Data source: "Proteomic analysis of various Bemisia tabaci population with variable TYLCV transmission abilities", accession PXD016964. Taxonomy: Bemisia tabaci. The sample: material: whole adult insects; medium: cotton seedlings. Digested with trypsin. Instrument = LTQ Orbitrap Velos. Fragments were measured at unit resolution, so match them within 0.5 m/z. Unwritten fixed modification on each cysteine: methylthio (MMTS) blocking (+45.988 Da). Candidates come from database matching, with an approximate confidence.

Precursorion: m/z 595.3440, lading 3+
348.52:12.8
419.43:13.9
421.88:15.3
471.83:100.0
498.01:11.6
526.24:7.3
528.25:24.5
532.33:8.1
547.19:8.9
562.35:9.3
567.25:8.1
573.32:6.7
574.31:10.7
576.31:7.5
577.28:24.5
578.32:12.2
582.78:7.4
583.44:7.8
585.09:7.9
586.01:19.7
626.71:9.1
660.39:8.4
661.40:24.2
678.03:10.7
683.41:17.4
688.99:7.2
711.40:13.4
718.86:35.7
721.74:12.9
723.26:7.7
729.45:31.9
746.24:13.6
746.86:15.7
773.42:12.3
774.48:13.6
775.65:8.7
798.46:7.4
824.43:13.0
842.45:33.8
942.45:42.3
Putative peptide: ISSIQSIIPALELANSK
Assignment confidence: very high, 99%
Alternatives: none
PTMs: none; Bond coverage: 8 of 16; Protein's organism: Bemisia tabaci; Observed mass: 1783.010 Da
Peak labels:
  419.43 y4+
  532.33 y5+
  661.40 y6+
  774.48 y7+
  942.45 y9+
  471.83 y9++
  528.25 y10++
  585.09 y11++
  729.45 b7+
  842.45 b8+
  421.88 b8++
  562.35 b11++
  718.86 b14++
  711.40 b7-H2O+
  683.41 b13++ or y13-H2O++
  775.65 y7+ M+1